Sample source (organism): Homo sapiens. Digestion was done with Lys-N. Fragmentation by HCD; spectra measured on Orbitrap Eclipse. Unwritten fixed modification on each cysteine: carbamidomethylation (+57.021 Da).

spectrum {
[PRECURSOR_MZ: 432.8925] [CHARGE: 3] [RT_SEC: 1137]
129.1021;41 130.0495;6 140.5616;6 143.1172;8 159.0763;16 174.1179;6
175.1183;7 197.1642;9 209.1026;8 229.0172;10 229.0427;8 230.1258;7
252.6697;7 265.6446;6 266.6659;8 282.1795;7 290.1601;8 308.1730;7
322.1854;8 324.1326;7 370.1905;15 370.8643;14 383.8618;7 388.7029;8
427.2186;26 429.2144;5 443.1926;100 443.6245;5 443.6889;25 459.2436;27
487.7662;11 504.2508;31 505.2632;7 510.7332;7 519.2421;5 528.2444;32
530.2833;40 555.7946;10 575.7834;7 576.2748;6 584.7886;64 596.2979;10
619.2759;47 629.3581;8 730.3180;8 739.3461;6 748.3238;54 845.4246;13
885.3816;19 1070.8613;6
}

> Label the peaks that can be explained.
443.19 (y7^2+), 584.79 (y10^2+), 748.32 (y6), 619.28 (y5), 528.24 (y9^2+), 504.25 (y4), 427.22 (prec-NH3^3+), 885.38 (y7), 388.70 (b7-NH3^2+), 266.67 (b5-NH3^2+), 575.78 (y10-H2O^2+), 308.17 (int(GIH)), 282.18 (b3-NH3), 175.12 (y1), 576.27 (y10-NH3^2+), 519.24 (y9-H2O^2+)

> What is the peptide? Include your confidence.
KLGIHEDSQNR
Match confidence: 0.99
Also possible: nothing close

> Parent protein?
Heat shock protein HSP 90-alpha (HSP90AA1, P07900), residues 446 to 456.

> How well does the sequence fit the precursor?
Calc. m/z 432.8933, error -2.0 ppm.